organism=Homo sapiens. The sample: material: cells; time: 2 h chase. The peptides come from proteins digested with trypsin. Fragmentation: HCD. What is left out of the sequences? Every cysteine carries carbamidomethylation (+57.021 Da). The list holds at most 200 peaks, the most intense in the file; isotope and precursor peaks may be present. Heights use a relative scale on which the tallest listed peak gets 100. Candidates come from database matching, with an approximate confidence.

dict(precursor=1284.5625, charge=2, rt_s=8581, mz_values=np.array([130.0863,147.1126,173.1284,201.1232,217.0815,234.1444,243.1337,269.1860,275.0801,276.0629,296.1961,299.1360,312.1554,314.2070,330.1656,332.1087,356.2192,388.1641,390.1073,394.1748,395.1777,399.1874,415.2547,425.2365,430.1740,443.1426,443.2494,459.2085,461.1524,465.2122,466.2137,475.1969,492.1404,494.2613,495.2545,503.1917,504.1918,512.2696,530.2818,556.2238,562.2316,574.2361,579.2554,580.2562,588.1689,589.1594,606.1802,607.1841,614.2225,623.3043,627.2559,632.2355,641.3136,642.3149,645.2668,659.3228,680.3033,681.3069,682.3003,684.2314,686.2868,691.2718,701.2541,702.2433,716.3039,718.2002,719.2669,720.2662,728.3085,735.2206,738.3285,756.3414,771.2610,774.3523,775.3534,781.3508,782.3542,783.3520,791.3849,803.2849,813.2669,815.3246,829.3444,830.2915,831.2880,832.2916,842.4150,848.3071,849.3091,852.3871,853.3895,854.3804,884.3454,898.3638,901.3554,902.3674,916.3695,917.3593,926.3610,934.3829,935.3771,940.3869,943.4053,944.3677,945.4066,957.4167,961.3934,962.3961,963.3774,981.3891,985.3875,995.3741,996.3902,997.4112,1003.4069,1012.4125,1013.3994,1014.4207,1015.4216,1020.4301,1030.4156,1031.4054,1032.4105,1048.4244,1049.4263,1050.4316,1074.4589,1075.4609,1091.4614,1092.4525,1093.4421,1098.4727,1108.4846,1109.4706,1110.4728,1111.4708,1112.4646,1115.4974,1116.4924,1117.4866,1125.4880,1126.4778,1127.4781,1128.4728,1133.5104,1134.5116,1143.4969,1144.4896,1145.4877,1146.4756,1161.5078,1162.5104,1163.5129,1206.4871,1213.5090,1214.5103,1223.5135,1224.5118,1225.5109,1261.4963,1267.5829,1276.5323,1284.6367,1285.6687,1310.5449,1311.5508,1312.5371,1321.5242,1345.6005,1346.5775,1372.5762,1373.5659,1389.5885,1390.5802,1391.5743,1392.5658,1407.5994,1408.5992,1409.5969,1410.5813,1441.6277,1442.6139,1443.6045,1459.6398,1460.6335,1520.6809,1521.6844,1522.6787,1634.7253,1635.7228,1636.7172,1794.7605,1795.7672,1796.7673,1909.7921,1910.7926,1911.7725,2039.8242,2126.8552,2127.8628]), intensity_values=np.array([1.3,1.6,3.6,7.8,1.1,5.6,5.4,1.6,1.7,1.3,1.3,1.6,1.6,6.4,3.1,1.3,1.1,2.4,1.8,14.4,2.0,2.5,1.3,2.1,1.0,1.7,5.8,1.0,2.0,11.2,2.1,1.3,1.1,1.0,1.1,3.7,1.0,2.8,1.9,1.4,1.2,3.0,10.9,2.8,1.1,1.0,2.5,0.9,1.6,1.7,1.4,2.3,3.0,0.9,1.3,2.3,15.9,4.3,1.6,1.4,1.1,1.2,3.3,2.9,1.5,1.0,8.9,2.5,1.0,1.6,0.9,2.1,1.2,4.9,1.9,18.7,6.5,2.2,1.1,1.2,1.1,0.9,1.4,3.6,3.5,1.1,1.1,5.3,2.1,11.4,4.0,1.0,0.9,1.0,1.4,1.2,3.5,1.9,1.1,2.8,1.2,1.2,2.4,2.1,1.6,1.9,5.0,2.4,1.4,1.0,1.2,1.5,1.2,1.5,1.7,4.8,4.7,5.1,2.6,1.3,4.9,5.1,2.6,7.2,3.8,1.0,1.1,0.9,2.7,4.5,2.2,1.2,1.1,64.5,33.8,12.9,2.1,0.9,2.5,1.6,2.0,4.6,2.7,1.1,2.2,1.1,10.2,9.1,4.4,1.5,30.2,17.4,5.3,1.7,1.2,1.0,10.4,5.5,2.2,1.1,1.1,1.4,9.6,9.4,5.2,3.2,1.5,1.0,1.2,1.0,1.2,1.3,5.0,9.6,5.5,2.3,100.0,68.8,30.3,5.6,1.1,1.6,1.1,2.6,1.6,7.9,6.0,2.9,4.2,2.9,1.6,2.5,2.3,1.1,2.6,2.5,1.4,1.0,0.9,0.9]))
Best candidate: SLLESEDCNLPSNPCATTNACSK
ID confidence: 0.99
Modified residues: only the fixed ones; Calculated monoisotopic mass: 2567.0938 Da; Bond coverage: 21 of 22; Protein match: Keratin, type I cuticular Ha1 (KRT31, Q15323); Protein positions: 358-380; Taxon: Homo sapiens; Stretches of unproven order: S1-L2
Peak labels:
130.0863 y(1)-NH3
147.1126 y(1)
173.1284 a(2)
201.1232 b(2)
217.0815 internal ES
234.1444 y(2)
243.1337 internal LE
275.0801 internal CN
276.0629 internal DC
296.1961 b(3)-H2O
299.1360 internal PSN
312.1554 internal LES-H2O
314.2070 b(3)
330.1656 internal LES
332.1087 internal SED
356.2192 internal LLE
388.1641 internal CNL
390.1073 internal DCN
394.1748 y(3)
395.1777 y(3) iso1
415.2547 a(4)
425.2365 b(4)-H2O
430.1740 internal PCAT
443.2494 b(4)
459.2085 internal LESE
461.1524 internal ESED
465.2122 y(4)
466.2137 y(4) iso1
492.1404 internal SEDC
503.1917 internal DCNL
504.1918 internal DCNL iso1
512.2696 b(5)-H2O
530.2818 b(5)
562.2316 y(5)-NH3
579.2554 y(5)
580.2562 y(5) iso1
627.2559 internal PSNPCA
641.3136 b(6)-H2O
642.3149 b(6)-H2O iso1
645.2668 internal PCATTN
659.3228 b(6)
680.3033 y(6)
681.3069 y(6) iso1
756.3414 b(7)-H2O
774.3523 b(7)
775.3534 b(7) iso1
781.3508 y(7)
782.3542 y(7) iso1
783.3520 y(7) iso2
852.3871 y(8)
853.3895 y(8) iso1
916.3695 b(8)-H2O
934.3829 b(8)
1012.4125 y(9)
1020.4301 a(9)
1030.4156 b(9)-H2O
1031.4054 b(9)-NH3
1032.4105 b(9)-NH3 iso1
1048.4244 b(9)
1049.4263 b(9) iso1
1050.4316 b(9) iso2
1091.4614 y(10)-H2O
1092.4525 y(10)-NH3
1109.4706 y(10)
1110.4728 y(10) iso1
1111.4708 y(10) iso2
1112.4646 y(10) iso3
1133.5104 a(10)
1134.5116 a(10) iso1
1143.4969 b(10)-H2O
1161.5078 b(10)
1162.5104 b(10) iso1
1163.5129 b(10) iso2
1206.4871 y(11)-NH3
1223.5135 y(11)
1224.5118 y(11) iso1
1225.5109 y(11) iso2
1310.5449 y(12)
1311.5508 y(12) iso1
1345.6005 b(12)
1389.5885 y(13)-H2O
1390.5802 y(13)-NH3
1391.5743 y(13)-NH3 iso1
1392.5658 y(13)-NH3 iso2
1407.5994 y(13)
1408.5992 y(13) iso1
1409.5969 y(13) iso2
1441.6277 b(13)-H2O
1442.6139 b(13)-NH3
1459.6398 b(13)
1460.6335 b(13) iso1
1520.6809 y(14)
1521.6844 y(14) iso1
1522.6787 y(14) iso2
1634.7253 y(15)
1635.7228 y(15) iso1
1636.7172 y(15) iso2
1794.7605 y(16)
1795.7672 y(16) iso1
1796.7673 y(16) iso2
1909.7921 y(17)
1910.7926 y(17) iso1